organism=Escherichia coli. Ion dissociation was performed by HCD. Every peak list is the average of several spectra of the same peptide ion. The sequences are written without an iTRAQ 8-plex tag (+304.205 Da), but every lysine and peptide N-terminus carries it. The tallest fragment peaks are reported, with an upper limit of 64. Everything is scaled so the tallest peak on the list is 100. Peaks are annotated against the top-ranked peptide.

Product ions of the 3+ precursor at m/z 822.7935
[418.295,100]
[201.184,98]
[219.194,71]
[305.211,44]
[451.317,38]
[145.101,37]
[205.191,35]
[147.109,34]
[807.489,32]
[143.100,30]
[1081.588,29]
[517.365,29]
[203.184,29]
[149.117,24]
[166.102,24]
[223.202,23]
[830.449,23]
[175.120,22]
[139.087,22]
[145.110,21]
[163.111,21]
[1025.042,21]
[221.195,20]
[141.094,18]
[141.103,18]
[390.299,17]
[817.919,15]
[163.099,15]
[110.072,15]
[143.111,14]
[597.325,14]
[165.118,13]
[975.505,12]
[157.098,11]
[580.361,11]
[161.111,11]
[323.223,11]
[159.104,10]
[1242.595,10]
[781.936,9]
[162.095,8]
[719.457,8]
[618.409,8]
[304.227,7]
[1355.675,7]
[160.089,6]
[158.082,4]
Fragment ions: tag ion = 305.211; a1 = 390.299; b1 = 418.295; y1 = 451.317; b2 = 517.365; y2 = 580.361; y7^2 = 597.325; b3 = 618.409; b4 = 719.457; y4 = 807.489; y12^2 = 817.919; b13^2 = 830.449; y15^2 = 975.505; y16^2 = 1025.042
Top candidate: IVTTLGPATDRDN[Deamidated]NLEK
Estimated probability: 0.99
Competing matches: -
Matched intensity: 34%
Protein match: Pyruvate kinase II (pykA, P21599)
Residues: 10-26
Residues the ladder does not order: G6-D10, R11-N13, N14-L15